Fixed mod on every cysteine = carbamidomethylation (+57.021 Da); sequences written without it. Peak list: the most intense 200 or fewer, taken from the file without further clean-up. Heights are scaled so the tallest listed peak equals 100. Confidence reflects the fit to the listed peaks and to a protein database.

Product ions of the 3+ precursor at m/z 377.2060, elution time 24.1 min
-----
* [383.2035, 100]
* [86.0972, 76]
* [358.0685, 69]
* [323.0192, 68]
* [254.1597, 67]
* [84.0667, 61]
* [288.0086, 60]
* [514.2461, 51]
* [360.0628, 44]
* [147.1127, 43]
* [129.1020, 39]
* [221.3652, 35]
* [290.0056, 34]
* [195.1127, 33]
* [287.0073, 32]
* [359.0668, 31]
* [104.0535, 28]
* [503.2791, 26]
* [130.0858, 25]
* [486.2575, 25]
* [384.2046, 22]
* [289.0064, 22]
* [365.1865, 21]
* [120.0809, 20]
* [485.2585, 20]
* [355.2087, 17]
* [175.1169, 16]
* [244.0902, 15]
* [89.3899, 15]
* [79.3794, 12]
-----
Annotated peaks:
mz,ion
383.2035,b3
86.0972,L/I immonium
254.1597,b2
514.2461,b4
147.1127,y1
129.1020,y1-H2O
104.0535,M immonium
503.2791,y4
130.0858,y1-NH3
486.2575,y4-NH3
384.2046,b3 13C
365.1865,b3-H2O
355.2087,a3
244.0902,int. EN
Matches:
#1 RPEMLENLK: 99%
Modifications: none; Calculated monoisotopic mass: 1128.5961 Da; Error: +0.0 ppm; Bonds covered: 5 of 8; Protein: Aspartate--tRNA ligase (aspS, Q04I59); Organism: Streptococcus pneumoniae; Observed mass: 1128.596 Da; Order taken from the database: R1-P2, E6-L8

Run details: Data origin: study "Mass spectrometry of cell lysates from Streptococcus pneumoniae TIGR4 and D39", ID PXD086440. The study's record names Streptococcus pneumoniae TIGR4 and Streptococcus pneumoniae D39. Sample details: strain: TIGR4; genotype: wild type; material: cell lysate; extract: size-exclusion fractions 4-5, >10 kDa, SDS-PAGE band. The peptides come from proteins digested with trypsin. Which instrument? Q Exactive HF.